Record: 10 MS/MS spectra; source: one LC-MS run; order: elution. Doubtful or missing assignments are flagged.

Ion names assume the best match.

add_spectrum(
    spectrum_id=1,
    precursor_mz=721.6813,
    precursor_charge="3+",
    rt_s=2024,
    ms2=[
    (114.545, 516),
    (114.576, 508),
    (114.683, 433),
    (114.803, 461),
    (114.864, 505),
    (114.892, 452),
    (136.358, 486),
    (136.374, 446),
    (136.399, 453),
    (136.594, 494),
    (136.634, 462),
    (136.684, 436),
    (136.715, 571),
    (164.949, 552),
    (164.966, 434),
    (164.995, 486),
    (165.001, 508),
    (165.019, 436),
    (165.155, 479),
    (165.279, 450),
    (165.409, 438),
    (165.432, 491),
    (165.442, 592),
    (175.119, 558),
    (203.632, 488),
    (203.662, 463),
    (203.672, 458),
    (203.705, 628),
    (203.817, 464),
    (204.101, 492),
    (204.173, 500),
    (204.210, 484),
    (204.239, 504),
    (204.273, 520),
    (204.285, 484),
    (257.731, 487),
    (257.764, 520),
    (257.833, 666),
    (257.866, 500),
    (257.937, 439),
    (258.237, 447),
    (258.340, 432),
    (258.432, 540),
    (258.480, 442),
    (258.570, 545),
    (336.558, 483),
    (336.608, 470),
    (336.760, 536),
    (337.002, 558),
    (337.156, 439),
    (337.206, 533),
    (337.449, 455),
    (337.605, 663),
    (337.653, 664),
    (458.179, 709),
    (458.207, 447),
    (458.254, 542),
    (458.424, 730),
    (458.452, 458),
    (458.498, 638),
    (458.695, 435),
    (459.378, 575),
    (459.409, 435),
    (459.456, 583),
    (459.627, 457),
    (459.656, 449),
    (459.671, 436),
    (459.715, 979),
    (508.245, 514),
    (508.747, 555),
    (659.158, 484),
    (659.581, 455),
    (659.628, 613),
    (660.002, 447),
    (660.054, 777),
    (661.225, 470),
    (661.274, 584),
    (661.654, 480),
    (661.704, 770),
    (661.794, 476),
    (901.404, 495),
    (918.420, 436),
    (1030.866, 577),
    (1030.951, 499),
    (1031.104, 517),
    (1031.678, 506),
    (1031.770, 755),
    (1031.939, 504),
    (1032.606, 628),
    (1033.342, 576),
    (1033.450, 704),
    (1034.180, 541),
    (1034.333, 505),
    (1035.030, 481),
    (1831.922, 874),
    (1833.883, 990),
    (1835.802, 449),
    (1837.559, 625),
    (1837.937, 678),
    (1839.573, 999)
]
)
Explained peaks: none made
Best match: no reliable match

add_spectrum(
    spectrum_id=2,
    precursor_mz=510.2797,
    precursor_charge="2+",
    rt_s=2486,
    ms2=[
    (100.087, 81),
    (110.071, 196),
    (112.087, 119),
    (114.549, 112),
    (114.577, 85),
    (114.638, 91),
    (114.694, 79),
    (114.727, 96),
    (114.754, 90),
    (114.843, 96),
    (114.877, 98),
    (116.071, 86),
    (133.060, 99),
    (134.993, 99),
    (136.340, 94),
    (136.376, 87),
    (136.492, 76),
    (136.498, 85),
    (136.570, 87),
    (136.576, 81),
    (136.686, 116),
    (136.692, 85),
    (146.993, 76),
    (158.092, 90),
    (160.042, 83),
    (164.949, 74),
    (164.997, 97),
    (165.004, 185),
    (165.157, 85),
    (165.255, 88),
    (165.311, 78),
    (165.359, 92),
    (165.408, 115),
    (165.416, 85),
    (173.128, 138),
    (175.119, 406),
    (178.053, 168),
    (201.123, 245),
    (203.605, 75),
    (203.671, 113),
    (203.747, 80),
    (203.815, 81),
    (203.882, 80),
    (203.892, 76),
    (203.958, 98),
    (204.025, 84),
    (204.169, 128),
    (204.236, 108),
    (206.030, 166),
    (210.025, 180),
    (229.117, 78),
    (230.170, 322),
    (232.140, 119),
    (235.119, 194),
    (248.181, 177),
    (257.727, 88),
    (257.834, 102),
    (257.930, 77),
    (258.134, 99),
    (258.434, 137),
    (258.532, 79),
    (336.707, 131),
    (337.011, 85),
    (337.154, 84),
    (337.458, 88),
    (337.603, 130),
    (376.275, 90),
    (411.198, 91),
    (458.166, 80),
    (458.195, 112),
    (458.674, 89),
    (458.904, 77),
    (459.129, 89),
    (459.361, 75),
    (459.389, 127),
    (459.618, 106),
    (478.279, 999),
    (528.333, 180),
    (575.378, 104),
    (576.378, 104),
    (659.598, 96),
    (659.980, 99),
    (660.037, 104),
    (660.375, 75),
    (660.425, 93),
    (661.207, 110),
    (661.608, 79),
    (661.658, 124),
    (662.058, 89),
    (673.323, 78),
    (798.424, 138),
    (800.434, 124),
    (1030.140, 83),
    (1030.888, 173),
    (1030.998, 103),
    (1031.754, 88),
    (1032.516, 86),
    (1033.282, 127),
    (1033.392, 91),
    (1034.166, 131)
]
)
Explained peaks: none made
Best match: unknown

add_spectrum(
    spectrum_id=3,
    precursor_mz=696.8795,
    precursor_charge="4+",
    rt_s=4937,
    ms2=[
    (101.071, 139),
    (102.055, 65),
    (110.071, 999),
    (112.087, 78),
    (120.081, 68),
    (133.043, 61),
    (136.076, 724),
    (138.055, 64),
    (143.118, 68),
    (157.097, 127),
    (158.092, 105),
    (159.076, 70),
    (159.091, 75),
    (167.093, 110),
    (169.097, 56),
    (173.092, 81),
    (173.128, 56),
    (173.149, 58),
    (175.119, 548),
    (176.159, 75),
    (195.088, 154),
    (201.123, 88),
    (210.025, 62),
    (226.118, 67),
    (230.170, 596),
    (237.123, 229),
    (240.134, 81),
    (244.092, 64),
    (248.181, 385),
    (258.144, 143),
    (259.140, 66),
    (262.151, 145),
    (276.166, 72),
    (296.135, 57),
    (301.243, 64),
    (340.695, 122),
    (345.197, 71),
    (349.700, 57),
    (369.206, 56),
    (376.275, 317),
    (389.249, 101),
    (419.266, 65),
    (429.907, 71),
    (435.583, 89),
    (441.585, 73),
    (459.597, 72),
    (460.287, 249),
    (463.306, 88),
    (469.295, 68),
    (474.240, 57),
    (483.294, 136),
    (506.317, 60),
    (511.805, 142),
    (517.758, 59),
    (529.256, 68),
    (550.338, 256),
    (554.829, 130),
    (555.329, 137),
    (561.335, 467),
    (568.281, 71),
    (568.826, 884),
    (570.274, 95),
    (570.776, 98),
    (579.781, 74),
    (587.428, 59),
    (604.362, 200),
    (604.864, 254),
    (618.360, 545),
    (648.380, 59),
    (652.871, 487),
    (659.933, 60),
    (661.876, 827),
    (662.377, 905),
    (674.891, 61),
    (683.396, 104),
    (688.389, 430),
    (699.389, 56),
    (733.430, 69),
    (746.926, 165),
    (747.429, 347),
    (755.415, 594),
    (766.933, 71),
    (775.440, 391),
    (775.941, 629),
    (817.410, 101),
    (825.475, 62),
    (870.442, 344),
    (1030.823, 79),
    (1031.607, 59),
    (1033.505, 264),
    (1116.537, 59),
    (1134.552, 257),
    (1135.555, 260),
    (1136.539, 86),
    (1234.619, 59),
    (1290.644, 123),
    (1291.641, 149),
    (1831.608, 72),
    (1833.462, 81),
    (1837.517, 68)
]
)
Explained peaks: none made
Best match: no confident match

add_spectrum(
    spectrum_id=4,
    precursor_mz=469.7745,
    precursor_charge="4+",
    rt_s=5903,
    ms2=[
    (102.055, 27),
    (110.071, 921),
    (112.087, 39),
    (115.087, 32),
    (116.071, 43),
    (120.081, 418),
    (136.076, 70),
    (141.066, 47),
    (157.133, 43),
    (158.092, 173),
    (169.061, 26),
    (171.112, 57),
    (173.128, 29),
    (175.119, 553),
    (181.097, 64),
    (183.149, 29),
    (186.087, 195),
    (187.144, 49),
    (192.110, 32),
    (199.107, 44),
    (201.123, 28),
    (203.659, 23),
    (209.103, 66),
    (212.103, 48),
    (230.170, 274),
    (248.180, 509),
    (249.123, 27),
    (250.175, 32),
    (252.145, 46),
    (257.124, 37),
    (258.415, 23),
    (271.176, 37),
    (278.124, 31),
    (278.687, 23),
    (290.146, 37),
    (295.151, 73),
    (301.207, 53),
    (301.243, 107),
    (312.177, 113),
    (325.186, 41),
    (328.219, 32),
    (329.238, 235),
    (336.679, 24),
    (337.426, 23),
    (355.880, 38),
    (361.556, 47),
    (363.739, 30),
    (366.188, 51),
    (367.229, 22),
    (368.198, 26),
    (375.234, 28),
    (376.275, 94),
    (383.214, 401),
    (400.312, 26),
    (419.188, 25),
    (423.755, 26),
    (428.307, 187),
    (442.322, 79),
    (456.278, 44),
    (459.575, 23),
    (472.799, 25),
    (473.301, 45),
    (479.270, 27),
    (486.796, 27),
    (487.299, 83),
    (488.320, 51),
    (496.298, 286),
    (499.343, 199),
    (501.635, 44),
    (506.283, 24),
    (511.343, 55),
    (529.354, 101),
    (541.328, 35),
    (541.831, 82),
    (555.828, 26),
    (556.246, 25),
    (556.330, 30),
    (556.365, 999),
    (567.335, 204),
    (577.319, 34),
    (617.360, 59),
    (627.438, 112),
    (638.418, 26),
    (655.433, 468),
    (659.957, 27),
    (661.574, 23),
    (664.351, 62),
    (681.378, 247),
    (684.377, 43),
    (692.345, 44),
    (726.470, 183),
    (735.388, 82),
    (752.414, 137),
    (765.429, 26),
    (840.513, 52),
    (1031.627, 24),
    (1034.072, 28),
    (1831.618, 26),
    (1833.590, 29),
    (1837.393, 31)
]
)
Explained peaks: none made
Best match: no confident match

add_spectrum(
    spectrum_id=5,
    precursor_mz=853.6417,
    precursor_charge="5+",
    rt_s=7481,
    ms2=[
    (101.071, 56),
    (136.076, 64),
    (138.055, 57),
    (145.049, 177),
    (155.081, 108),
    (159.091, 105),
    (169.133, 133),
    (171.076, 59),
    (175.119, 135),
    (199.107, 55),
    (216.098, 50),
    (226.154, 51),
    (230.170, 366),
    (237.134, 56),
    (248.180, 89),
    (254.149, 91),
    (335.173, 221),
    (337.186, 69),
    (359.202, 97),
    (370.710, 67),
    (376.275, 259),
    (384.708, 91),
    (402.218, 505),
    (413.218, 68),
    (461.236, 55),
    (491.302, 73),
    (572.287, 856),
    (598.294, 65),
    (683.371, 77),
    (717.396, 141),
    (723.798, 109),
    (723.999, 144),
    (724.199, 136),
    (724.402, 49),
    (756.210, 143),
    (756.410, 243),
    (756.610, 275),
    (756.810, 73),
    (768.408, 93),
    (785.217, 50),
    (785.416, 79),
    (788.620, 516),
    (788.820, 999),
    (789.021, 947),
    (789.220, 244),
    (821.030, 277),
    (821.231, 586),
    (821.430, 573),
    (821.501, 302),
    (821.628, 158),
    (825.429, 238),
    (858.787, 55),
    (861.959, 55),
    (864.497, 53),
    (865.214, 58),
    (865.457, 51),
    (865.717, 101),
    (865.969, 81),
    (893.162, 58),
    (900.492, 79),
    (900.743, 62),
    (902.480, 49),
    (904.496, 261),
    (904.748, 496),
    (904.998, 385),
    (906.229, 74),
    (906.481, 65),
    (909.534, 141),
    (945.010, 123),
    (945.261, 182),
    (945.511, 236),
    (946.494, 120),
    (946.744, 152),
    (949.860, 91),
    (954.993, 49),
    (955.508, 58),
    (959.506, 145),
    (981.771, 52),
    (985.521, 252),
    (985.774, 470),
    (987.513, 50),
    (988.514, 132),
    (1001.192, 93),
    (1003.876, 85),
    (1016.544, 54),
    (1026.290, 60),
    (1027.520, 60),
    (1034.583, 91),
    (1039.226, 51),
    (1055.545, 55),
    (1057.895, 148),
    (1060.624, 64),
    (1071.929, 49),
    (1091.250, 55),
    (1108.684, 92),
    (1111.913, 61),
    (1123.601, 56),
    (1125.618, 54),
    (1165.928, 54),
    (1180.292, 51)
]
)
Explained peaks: none made
Best match: not identified

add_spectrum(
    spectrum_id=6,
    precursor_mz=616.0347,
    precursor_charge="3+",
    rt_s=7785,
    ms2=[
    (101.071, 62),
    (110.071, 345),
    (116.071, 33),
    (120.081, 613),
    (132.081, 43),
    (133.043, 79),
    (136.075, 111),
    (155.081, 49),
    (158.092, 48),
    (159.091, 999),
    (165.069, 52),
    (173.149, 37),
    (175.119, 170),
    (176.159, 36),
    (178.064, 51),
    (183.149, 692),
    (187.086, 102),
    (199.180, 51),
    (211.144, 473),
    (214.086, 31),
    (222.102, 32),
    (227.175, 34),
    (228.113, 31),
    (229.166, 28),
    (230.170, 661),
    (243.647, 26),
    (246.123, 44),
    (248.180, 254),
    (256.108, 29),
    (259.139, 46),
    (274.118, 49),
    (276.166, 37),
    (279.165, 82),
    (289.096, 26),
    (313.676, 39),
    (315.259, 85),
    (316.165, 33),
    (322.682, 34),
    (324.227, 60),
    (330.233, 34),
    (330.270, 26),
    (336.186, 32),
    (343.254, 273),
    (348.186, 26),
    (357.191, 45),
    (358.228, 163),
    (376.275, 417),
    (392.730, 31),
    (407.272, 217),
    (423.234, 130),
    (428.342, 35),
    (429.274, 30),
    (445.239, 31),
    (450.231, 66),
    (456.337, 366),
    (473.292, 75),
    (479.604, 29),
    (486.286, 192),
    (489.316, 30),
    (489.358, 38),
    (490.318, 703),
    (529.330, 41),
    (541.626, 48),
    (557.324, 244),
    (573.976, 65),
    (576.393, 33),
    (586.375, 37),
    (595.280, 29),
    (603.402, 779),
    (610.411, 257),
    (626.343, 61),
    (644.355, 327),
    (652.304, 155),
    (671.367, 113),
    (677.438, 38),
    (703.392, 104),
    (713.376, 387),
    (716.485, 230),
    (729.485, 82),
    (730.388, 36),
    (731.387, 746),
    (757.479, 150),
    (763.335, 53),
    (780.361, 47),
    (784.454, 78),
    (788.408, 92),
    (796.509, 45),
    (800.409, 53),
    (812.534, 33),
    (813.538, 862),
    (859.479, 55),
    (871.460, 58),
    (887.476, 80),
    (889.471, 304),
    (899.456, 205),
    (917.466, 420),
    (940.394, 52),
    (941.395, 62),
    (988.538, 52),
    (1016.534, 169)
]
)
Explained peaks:
376.275	y1 +K[TMT6plex]
489.358	y2 +L
576.393	y3 +S
358.228	b1 +[TMT6plex]-Q
557.324	b3 +AQ
671.367	b4 +N
784.454	b5 +L
330.233	a1
529.330	a3
101.071	imm. Q
230.170	cleaved tag
Best match: [TMT6plex]-QAQNLQGTSLSLK[TMT6plex]
Posterior probability: 0.55
Apparently also in the isolation window: [TMT6plex]-IIPGFM[Oxidation]C[Carbamidomethyl]QGGDFTR, charge 3, m/z 615.31; its peaks: y1 175.119, y2 276.166, y3 423.234, b2 456.337, y5 595.280, b4 610.411, y6 652.304, b5 757.479, y7 780.361, y8 940.394

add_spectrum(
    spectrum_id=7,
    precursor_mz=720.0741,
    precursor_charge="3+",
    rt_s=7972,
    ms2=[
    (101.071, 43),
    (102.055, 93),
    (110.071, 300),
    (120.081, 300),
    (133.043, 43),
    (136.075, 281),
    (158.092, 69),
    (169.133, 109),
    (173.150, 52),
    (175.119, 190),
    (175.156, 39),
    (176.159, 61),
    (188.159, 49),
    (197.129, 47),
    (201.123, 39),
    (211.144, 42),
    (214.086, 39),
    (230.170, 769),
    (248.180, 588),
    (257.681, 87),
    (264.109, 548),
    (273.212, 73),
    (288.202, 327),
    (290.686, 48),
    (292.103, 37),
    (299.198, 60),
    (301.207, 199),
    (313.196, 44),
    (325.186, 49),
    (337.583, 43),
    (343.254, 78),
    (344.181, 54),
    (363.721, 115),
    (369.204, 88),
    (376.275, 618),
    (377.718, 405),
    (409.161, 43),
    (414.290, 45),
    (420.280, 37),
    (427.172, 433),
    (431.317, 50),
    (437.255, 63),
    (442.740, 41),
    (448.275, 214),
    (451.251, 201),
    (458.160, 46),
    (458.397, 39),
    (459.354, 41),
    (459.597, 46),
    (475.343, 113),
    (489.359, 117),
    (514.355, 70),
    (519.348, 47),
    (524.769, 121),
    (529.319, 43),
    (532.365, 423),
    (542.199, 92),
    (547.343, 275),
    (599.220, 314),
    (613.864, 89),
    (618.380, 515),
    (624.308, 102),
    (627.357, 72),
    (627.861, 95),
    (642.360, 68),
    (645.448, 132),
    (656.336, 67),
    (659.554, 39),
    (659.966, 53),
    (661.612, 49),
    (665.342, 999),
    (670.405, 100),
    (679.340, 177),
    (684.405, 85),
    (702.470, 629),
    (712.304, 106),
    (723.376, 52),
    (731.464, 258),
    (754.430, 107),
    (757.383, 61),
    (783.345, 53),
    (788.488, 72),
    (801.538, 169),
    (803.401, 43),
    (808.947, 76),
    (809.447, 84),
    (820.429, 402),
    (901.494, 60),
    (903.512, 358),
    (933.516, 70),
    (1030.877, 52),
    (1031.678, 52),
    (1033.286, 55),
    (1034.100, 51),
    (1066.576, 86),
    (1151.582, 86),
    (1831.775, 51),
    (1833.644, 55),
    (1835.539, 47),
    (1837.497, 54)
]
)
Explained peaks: none made
Best match: unidentified

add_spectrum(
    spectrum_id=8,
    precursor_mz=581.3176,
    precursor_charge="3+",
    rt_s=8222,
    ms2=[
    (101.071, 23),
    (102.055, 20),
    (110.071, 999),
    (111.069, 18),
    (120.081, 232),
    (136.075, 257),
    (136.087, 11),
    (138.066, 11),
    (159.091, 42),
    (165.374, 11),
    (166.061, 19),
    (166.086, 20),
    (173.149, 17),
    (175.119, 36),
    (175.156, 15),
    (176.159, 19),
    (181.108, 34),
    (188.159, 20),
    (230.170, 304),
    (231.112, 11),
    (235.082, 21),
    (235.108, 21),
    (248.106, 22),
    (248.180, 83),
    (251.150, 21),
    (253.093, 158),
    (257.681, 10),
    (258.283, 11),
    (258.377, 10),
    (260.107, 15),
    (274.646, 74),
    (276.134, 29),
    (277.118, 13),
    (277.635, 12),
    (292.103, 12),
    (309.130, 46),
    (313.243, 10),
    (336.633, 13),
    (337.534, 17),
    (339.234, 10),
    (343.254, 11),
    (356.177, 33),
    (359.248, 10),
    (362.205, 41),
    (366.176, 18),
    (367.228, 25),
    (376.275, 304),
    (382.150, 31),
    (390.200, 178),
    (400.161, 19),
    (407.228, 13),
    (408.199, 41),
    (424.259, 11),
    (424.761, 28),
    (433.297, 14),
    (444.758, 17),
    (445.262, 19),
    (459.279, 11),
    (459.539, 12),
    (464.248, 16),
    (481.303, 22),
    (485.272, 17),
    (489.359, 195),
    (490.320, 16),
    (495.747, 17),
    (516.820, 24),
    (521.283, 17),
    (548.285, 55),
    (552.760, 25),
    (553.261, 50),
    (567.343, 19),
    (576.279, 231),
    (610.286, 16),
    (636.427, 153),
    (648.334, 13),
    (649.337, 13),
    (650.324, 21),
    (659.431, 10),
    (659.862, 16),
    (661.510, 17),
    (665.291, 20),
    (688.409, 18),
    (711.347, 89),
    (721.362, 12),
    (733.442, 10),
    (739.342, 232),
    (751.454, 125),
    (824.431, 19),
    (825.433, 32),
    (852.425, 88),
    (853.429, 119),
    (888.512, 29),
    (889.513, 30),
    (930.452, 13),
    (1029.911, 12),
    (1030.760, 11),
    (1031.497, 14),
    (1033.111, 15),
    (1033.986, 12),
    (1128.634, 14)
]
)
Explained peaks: none made
Best match: no peptide assigned
Part of the spectrum fits: [TMT6plex]-C[Carbamidomethyl]WYIHDFLK[TMT6plex], charge 3, m/z 580.65; its peaks: y1 376.275, y2 489.359, b2 576.279, y3 636.427, b3 739.342, y4 751.454, b4 852.425, y5 888.512

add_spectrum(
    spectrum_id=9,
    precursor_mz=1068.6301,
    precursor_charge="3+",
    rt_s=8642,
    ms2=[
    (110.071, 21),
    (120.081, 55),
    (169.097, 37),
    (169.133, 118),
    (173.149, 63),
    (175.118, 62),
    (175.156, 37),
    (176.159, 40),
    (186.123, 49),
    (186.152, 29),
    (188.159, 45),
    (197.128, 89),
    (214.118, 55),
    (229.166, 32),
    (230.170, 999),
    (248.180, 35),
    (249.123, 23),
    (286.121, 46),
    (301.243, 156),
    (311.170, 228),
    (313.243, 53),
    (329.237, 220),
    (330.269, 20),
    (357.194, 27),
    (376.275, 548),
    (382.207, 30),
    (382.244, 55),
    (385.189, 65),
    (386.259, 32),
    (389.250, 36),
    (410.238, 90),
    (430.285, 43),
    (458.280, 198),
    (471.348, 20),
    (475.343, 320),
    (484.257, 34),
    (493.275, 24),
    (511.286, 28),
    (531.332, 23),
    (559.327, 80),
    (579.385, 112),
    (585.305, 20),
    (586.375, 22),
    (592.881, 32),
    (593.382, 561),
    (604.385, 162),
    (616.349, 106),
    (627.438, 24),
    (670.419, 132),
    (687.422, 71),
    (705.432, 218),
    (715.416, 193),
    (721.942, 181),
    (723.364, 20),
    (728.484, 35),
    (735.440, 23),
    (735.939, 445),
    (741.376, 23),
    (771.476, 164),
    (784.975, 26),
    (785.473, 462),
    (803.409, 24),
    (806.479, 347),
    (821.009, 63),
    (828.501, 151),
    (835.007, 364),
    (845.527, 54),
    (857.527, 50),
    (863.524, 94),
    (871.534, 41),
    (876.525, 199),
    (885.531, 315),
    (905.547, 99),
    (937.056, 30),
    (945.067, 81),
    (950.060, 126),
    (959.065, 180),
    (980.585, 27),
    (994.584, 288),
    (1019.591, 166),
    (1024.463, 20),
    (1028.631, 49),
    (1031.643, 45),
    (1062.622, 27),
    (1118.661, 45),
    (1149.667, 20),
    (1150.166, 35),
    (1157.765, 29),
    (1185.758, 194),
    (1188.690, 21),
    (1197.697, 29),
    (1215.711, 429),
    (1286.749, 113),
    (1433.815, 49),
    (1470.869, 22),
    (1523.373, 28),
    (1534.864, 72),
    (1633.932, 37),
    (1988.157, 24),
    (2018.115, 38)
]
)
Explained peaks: none made
Best match: none found

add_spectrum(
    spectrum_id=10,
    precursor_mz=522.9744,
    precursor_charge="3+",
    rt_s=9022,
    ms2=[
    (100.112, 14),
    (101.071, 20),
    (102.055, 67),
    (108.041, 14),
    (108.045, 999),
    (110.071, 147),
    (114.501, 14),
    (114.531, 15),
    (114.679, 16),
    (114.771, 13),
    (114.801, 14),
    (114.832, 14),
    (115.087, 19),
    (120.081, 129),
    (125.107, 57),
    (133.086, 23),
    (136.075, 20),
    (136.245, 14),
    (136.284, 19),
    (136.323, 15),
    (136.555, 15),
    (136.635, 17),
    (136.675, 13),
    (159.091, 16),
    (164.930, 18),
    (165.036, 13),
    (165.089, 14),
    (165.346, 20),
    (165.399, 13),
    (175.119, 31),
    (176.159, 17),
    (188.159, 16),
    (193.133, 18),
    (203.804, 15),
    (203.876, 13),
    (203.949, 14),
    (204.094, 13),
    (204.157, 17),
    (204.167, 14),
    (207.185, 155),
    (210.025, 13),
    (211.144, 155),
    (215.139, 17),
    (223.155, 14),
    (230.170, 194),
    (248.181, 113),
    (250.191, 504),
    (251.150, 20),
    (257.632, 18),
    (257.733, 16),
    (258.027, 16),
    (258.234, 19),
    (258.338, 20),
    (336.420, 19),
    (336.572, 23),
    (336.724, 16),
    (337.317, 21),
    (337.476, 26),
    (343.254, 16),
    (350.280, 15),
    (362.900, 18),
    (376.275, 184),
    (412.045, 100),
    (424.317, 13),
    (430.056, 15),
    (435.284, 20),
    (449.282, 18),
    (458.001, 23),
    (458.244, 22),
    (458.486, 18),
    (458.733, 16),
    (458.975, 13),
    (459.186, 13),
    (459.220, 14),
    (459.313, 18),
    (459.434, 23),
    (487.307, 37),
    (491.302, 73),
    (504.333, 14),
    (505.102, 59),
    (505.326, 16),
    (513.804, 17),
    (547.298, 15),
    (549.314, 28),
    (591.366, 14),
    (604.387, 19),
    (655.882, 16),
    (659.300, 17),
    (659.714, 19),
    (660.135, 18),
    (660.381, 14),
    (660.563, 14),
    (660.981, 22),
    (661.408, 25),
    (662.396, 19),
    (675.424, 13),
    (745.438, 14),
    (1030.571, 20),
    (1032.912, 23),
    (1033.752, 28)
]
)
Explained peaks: none made
Best match: not identified

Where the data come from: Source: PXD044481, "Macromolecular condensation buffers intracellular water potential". Sample origin: Mus musculus. Sample details: material: primary lung fibroblasts; tmt channels: control, hypoosmotic, hyperosmotic, low temperature, high temperature (duplicates) mixed in one run. enzyme=trypsin. Fragmentation by HCD; spectra measured on Q Exactive.